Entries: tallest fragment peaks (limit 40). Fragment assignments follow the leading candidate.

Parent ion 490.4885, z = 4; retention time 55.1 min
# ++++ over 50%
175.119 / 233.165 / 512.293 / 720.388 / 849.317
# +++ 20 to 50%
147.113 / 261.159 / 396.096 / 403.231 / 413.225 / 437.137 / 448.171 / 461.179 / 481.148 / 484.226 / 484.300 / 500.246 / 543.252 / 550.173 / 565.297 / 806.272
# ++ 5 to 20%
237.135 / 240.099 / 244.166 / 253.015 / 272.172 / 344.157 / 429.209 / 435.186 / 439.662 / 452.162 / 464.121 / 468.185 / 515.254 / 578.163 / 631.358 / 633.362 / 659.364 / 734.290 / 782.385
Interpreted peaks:
| m/z | ion |
|---|---|
| 512.29 | b5 |
| 175.12 | y1 |
| 413.23 | b4 |
| 484.30 | a5 |
| 484.23 | y4 |
| 782.39 | y7 |
| 659.36 | b6 |
Best match: RAANVFEQTC(+57.02)GLQHGDR - probable, 90%
Chemical formula: C80H127N29O27S
Monoisotopic mass: 1957.9177 Da
Explained intensity: 23%
Backbone bonds with an ion: 6 of 16
Observed mass: 1957.925 Da

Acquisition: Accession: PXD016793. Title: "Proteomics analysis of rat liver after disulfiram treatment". Origin (species): Rattus norvegicus. The sample: strain: Sprague-Dawley; material: liver; treatment: disulfiram; dose: 100 mg/kg body weight; medium: standard diet; time: 12 weeks. The protease here was trypsin. Fragmentation by HCD; spectra measured on Q Exactive.